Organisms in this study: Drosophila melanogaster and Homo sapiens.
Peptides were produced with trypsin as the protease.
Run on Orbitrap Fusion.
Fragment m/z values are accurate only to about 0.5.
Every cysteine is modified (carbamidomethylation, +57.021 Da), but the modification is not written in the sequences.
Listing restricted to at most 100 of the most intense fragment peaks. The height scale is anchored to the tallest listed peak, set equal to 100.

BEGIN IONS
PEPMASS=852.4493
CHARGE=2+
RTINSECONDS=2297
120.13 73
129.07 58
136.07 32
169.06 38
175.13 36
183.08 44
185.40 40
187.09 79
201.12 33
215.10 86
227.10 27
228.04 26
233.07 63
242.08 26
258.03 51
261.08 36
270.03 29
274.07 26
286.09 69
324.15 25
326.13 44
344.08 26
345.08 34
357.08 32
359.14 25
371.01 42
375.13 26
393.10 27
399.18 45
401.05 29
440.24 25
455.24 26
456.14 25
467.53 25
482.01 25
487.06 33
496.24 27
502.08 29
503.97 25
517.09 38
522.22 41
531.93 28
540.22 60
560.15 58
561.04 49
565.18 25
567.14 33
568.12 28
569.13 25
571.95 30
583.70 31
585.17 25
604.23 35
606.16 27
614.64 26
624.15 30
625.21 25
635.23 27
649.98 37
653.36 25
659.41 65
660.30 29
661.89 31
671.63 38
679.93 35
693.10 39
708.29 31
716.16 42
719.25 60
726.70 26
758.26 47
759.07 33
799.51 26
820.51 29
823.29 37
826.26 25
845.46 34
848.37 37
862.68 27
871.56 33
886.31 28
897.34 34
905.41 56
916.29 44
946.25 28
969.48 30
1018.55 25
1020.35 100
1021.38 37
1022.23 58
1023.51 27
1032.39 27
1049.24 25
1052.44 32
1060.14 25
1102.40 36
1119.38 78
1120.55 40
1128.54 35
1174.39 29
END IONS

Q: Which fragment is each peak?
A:
| m/z | ion |
|---|---|
| 175.13 | y1 +R |
| 375.13 | y3 +AE |
| 560.15 | y5 +GQ |
| 758.26 | y7 +VV |
| 905.41 | y8 +F |
| 1020.35 | y9 +D |
| 1119.38 | y10 +V |
| 215.10 | b2 +TL |
| 344.08 | b3 +E |
| 585.17 | b5 +QL |
| 946.25 | b8 +VDF |
| 187.09 | a2 |
| 1021.38 | y9 isotope |
| 1120.55 | y10 isotope |

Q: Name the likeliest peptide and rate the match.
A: TLEQLVDFVVGQAER, probability 0.99

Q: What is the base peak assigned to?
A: Peak at m/z 1020.35, assigned y9: the last 9 residues (DFVVGQAER), charge 1+.

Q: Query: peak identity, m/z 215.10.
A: Peak m/z 215.10 -> b2: the first 2 residues (TL), charge 1+.